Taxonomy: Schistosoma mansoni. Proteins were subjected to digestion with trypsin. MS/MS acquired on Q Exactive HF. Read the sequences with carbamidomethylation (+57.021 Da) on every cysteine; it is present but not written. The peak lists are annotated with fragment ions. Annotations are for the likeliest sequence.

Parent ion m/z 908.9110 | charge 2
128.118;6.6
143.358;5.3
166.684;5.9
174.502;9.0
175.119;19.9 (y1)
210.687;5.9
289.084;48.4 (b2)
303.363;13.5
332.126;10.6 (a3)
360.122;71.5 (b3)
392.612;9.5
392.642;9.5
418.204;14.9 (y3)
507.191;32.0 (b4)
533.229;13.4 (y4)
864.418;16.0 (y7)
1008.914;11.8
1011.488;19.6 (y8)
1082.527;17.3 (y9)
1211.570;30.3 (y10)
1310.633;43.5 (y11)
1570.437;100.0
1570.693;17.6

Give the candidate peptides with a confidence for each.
{"(+42.01)-MDAFVEAFFAIDQDR": "99%"}